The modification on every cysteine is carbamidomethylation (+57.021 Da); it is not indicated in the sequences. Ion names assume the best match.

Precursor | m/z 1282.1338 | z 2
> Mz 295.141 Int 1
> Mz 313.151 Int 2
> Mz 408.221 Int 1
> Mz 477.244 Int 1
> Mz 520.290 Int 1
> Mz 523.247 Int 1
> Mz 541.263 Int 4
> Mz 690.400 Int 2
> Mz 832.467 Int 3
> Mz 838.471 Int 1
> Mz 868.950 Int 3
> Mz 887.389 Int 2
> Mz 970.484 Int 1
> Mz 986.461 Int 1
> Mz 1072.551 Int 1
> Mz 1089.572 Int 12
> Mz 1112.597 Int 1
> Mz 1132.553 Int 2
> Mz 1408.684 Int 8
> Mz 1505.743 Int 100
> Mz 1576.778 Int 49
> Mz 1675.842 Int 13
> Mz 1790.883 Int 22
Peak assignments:
1505.743: y14
1576.778: y15
1790.883: y17
1675.842: y16
1089.572: y10
1408.684: y13
541.263: internal-PNTID
832.467: y8
313.151: internal-PNT
690.400: y6
520.290: y4
1072.551: y10-NH3
295.141: internal-PNT-H2O
Peptide candidates:
#1 FAEPNTIDVAPGFDQEAAAVLMTR (confidence 90%)
Mods: none; Theoretical neutral mass: 2562.2424 Da; Matched intensity: 93%; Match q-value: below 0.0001; Measured neutral mass: 2562.253 Da; Order not shown by the fragments: F1-I7, G12-D14, Q15-E16, A19-V20, L21-R24

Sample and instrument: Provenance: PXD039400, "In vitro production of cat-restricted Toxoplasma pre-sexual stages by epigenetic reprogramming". Species listed for the study: Homo sapiens and Toxoplasma gondii RH. Sample details: strain: RH AP2XII-1 mAID / AP2XI-2 mAID; material: infected human foreskin fibroblast cells; genotype: AP2XII-1 and AP2XI-2 conditional double knockdown (auxin-inducible degron); treatment: indole-3-acetic acid (AP2 depletion); time: 48 h; medium: DMEM with 10% fetal bovine serum. Protein digestion was performed with trypsin. The measurements were made on Q Exactive HF.